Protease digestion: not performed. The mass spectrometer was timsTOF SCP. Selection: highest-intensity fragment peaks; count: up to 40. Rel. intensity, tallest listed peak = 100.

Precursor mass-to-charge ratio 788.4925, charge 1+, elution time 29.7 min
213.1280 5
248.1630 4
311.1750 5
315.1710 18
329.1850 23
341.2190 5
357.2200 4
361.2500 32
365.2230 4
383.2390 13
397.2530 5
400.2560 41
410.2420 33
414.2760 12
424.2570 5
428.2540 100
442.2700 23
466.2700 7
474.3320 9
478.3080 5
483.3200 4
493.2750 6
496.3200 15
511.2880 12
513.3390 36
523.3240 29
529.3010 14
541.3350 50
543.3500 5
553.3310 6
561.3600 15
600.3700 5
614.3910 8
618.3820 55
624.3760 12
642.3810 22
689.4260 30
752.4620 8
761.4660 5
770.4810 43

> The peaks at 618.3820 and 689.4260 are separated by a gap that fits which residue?
The interval measures 71.0440 and matches alanine (A), residue mass 71.0371.

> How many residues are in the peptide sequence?
8 amino acid residues.

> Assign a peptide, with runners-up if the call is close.
VAGSLITK (confidence 90%) / VAGSIITK (confidence 10%)
The I/L forms fit the peaks equally well.

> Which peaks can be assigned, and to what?
y2 248.1630
y3 361.2500
y4 474.3320
y5 561.3600
y6 618.3820
y7 689.4260
b4 315.1710
b5 428.2540
b6 541.3350
b7 642.3810
y5-H2O 543.3500
y6-H2O 600.3700
b5-H2O 410.2420
b6-H2O 523.3240
b7-H2O 624.3760
a5 400.2560
a6 513.3390
a7 614.3910
precursor-H2O 770.4810
int(AGSL) 329.1850

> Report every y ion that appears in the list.
y2, y3, y4, y5, y6 and y7.

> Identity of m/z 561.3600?
m/z 561.3600 is assigned as y5, that is, the last 5 residues (SLITK), charge 1+.

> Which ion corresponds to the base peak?
The ion observed at m/z 428.2540 is b5. It represents the first 5 residues (VAGSL), charge 1+.